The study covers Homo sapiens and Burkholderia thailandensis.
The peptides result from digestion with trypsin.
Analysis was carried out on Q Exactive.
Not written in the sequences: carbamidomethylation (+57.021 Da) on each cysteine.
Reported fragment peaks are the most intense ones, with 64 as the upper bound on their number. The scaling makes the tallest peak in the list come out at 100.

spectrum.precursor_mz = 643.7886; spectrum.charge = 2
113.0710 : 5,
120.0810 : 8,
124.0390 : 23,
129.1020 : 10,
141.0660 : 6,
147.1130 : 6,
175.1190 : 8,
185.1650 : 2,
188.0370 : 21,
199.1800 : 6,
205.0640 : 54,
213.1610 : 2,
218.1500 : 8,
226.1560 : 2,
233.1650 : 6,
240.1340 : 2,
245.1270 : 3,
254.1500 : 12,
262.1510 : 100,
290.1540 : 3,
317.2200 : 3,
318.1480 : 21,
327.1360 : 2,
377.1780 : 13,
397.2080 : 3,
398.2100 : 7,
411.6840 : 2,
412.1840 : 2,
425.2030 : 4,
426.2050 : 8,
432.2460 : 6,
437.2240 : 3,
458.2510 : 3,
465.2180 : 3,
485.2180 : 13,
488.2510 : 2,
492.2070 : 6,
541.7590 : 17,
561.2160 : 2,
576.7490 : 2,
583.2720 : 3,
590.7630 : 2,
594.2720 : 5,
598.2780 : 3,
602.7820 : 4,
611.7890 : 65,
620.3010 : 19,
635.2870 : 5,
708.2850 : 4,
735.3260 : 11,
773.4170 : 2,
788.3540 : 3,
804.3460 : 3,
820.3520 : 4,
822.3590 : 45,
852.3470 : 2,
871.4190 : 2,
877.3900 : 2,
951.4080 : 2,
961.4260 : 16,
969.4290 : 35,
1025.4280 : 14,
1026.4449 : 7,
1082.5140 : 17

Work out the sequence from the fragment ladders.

Precursor m/z = 643.7886, charge = 2+, neutral mass = 1285.563 Da.

Take water plus a proton (19.018) as the start and read the y series from the C-terminus:
y1 175.1190: +156.1012 = R
y2 262.1510: +87.0320 = S
y3 377.1780: +115.0270 = D
y4 492.2070: +115.0290 = D
y5 620.3010: +128.0940 = K
y6 735.3260: +115.0250 = D
y7 822.3590: +87.0330 = S
y8 969.4290: +147.0700 = F
y9 1082.5140: +113.0850 = L/I
Going from the last y ion to the whole peptide (MH+): 204.06 = perhaps G + M(+15.99) (order unknown)

b-ion series, N-terminus onward, starting at 1.007 (a proton):
b2 205.0640: +204.0567 = perhaps G + M(+15.99) (order unknown)
b3 318.1480: +113.0840 = L/I
b4 465.2180: +147.0700 = F
b 1025.4280: +560.2100 = a gap, not read here
End of the b ladder to MH+ - H2O: 243.13 = perhaps D + K, or R + S (order unknown)

Together the steps give <gap 204.0567>LFSDKDDSR, with each open stretch written as its mass. Read L as L or I.

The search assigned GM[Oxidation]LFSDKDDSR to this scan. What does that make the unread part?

204.0567 = GM[Oxidation] (calculated 204.057)
The peptide's calculated mass is 1285.561 Da.

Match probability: 0.99
Fragment matches: 120.0810 [F immonium]; 141.0660 [b(2)-CH4SO]; 175.1190 [y(1)]; 205.0640 [b(2)]; 245.1270 [y(2)-NH3]; 254.1500 [b(3)-CH4SO]; 262.1510 [y(2)]; 290.1540 [a(3)]; 318.1480 [b(3)]; 377.1780 [y(3)]; 411.6840 [y(7)²⁺]; 412.1840 [y(7)²⁺ iso1]; 437.2240 [a(4)]; 465.2180 [b(4)]; 485.2180 [y(8)²⁺]; 488.2510 [b(5)-CH4SO]; 492.2070 [y(4)]; 541.7590 [y(9)²⁺]; 611.7890 [prec-CH4SO²⁺]; 620.3010 [y(5)]; 735.3260 [y(6)]; 804.3460 [y(7)-H2O]; 822.3590 [y(7)]; 951.4080 [y(8)-H2O]; 961.4260 [b(9)-CH4SO]; 969.4290 [y(8)]; 1025.4280 [b(9)]; 1082.5140 [y(9)]